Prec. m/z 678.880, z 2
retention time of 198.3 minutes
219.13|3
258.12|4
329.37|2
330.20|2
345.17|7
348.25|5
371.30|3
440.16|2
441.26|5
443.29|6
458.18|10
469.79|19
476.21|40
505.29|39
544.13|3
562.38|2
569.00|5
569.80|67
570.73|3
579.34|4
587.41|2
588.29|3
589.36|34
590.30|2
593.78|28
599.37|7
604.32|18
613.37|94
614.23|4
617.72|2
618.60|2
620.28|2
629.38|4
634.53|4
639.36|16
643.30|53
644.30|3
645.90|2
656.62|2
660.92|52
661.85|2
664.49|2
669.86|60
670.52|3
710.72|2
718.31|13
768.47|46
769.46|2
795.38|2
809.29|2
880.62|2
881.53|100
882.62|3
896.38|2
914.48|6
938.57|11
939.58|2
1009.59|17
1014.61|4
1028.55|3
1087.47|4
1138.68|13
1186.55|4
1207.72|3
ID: [+229.1629]-VNPVEIGAESL
Assignment confidence: confident, 99%
Could also be: none
PTMs: a TMT 6/10/11-plex tag on the N-terminus; Molecular formula: C57[13C]4H102N13[15N]O20; Intensity explained: 46%; Cleavages seen: 8 of 10; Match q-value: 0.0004; Neutral mass: 1355.745 Da; Peptide ends: one end was not made by the enzyme; Stretches of unproven order: P3-V4, S10-L11
Peak annotations:
219.13|3 y2
258.12|4 ?
329.37|2 b1
330.20|2 y3-18
345.17|7 ?
348.25|5 y3
371.30|3 ?
440.16|2 ?
441.26|5 ?
443.29|6 b2
458.18|10 y5-18
469.79|19 ?
476.21|40 y5
505.29|39 ?
544.13|3 ?
562.38|2 ?
569.00|5 ?
569.80|67 ?
570.73|3 ?
579.34|4 ?
587.41|2 ?
588.29|3 ?
589.36|34 y6
590.30|2 y6+i
593.78|28 ?
599.37|7 ?
604.32|18 ?
613.37|94 ?
614.23|4 ?
617.72|2 ?
618.60|2 ?
620.28|2 ?
629.38|4 ?
634.53|4 ?
639.36|16 b4
643.30|53 ?
644.30|3 ?
645.90|2 ?
656.62|2 ?
660.92|52 ?
661.85|2 ?
664.49|2 ?
669.86|60 precursor-18^2
670.52|3 ?
710.72|2 ?
718.31|13 y7
768.47|46 b5
769.46|2 b5+i
795.38|2 ?
809.29|2 ?
880.62|2 ?
881.53|100 b6
882.62|3 b6+i
896.38|2 ?
914.48|6 y9
938.57|11 b7
939.58|2 b7+i
1009.59|17 b8
1014.61|4 ?
1028.55|3 y10
1087.47|4 ?
1138.68|13 b9
1186.55|4 ?
1207.72|3 b10-18

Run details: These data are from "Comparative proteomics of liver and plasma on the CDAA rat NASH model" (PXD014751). The sample originates from Rattus norvegicus. Sample conditions: strain: Han Wistar (RjHan:WI); time: 12 weeks on diet; diet: CDAA and CSAA animals mixed in one TMT plex. The proteins were cleaved with trypsin. Fragmentation: CID; instrument: Orbitrap Fusion Lumos. Expect fragment mass errors of up to 0.5 m/z.